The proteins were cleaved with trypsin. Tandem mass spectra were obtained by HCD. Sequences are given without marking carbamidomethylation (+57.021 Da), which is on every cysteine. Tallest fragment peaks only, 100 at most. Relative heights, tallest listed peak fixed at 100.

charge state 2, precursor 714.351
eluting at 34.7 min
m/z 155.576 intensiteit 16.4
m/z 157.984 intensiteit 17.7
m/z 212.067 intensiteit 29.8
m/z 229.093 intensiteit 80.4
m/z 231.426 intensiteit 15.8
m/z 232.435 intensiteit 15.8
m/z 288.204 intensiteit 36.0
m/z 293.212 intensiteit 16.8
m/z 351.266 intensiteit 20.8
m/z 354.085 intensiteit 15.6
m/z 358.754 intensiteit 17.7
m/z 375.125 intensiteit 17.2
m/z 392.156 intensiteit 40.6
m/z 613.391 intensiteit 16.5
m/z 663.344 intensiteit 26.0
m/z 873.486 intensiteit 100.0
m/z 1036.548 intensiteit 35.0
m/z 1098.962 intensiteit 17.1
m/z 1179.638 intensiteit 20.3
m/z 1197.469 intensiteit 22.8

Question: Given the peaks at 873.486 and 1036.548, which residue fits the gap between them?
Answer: The difference is 163.062, which corresponds to tyrosine (Y), residue mass 163.063.

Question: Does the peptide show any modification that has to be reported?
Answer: No, none.

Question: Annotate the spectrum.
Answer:
y2+ +IR: 288.204
y5+ +PYD: 663.344
y7+ +PL: 873.486
y8+ +Y: 1036.548
b2+ +NN: 229.093
b3+ +Y: 392.156
b2-NH3+: 212.067
b3-NH3+: 375.125

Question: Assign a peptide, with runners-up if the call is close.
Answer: NNYYPLPYDIR
Estimated confidence: 0.99
Runners-up: n/a

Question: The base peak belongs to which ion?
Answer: The peak at m/z 873.486 is y7+: the last 7 residues (PLPYDIR), charge 1+.

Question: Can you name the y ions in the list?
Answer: y2, y5, y7 and y8.

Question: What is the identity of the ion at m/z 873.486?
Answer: The ion at m/z 873.486 is y7+, corresponding to the last 7 residues (PLPYDIR), charge 1+.